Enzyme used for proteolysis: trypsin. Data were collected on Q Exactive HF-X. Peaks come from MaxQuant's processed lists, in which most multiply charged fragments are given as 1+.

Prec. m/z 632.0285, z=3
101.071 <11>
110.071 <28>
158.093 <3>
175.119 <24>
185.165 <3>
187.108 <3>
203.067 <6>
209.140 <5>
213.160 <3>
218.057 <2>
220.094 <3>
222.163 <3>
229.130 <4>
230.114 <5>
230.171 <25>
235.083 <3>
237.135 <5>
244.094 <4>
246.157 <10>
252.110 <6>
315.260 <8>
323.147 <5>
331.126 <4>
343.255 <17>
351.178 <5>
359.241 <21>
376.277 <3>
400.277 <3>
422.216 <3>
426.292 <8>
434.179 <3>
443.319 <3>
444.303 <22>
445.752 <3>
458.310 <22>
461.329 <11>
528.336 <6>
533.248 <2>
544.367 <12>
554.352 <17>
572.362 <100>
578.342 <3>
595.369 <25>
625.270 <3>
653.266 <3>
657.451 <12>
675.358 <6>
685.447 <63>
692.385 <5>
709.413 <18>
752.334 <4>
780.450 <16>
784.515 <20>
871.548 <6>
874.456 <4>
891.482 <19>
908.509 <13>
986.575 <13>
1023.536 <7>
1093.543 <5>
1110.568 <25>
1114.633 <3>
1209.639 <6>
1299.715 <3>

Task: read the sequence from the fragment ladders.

The precursor's neutral mass is 1893.064 Da, given m/z 632.0285 and charge 3+.

y series from the C-terminal end, starting value H2O + H+ (19.018):
y1 175.119: +156.101 = R
y2 246.157: +71.038 = A
y3 359.241: +113.084 = L/I
y4 458.310: +99.069 = V
y5 595.369: +137.059 = H
y6 709.413: +114.044 = N
y7 780.450: +71.037 = A
y8 908.509: +128.059 = Q
y9 1023.536: +115.027 = D
y10 1110.568: +87.032 = S
y11 1209.639: +99.071 = V
Between the last y ion and the whole peptide (MH+): 684.43 = a gap (residues unknown)

The b ladder begins at 1.007 (a proton) and is read from the N-terminus:
b1 343.255: +342.248 = L/I with the terminal +229.16
b2 444.303: +101.048 = T
b3 572.362: +128.059 = Q
b4 685.447: +113.085 = L/I
b5 784.515: +99.068 = V
b6 871.548: +87.033 = S
b7 986.575: +115.027 = D
b8 1114.633: +128.058 = Q
b10 1299.715: +185.082 = a gap that could be A + N, or G + Q

The spectrum matches (tmt)-ITQLVSDQANHVLAR, whose calculated mass is 1893.063 Da. The masses do not tell L from I, so that choice is not read from the ladders.

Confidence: very strong, 99%
Peak identities:
mz,ion
101.071,imm(Q)
110.071,imm(H)
158.093,y_1-NH3
175.119,y_1
185.165,internal-LV-CO
187.108,internal-VS
203.067,internal-SD
209.140,internal-HV-CO
213.160,internal-LV
229.130,y_2-NH3
230.114,internal-TQ
230.171,whole tag
237.135,internal-HV
244.094,internal-DQ
246.157,y_2
252.110,internal-NH
315.260,a_1
323.147,internal-ANH
331.126,internal-SDQ
343.255,b_1
351.178,internal-NHV
359.241,y_3
422.216,internal-ANHV
426.292,b_2-H2O
444.303,b_2
458.310,y_4
544.367,a_3
554.352,b_3-H2O
572.362,b_3
578.342,y_5-NH3
595.369,y_5
657.451,a_4
685.447,b_4
692.385,y_6-NH3
709.413,y_6
780.450,y_7
784.515,b_5
871.548,b_6
891.482,y_8-NH3
908.509,y_8
986.575,b_7
1023.536,y_9
1093.543,y_10-NH3
1110.568,y_10
1114.633,b_8
1209.639,y_11
1299.715,b_10